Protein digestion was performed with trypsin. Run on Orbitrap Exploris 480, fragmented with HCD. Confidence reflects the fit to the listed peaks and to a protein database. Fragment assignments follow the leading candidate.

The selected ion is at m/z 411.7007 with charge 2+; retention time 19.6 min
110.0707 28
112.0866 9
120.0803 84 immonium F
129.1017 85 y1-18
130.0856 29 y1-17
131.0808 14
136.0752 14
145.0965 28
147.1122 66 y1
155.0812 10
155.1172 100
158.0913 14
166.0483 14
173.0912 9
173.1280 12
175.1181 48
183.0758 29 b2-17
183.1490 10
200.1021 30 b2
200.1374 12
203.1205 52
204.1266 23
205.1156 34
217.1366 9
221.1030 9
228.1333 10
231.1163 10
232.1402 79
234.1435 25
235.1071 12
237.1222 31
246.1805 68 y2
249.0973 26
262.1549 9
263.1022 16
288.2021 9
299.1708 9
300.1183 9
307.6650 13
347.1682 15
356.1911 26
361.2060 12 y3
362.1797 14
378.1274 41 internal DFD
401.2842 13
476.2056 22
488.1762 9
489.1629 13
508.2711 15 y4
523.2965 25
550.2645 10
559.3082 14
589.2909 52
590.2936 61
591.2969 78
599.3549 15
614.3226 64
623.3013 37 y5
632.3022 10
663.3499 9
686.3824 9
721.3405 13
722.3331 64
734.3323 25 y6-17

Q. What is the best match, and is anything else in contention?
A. AQDFDVK
Assignment confidence: confident

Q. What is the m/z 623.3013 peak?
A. The ion y5 gives the peak at m/z 623.3013; it corresponds to the last 5 residues (DFDVK), charge 1+.